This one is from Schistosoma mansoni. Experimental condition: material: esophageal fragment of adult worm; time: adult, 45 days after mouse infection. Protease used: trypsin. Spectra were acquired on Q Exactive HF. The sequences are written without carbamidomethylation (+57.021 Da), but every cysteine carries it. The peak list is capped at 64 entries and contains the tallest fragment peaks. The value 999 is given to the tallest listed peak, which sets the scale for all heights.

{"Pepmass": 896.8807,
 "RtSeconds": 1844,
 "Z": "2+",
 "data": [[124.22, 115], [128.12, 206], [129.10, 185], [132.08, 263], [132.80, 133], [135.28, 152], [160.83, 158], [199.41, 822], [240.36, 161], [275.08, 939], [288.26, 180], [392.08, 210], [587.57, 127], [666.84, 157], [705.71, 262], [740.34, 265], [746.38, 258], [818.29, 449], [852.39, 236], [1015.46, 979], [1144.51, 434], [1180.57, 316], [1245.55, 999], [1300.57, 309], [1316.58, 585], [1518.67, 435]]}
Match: NCTTATEYSDSDSTIK
Conf.: strong, 90%
Modifications: only the fixed ones
Elemental formula: C71H113N19O33S
Monoisotopic mass: 1791.7469 Da
Precursor mass error: -0.0 ppm
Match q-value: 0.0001
Measured neutral mass: 1791.747 Da
Residues the ladder does not order: N1-C2, S9-K16
Peaks accounted for: y1-H2O at 129.10, b2 at 275.08, y8 at 852.39, y9 at 1015.46, y10 at 1144.51, y11 at 1245.55, y12 at 1316.58, y14 at 1518.67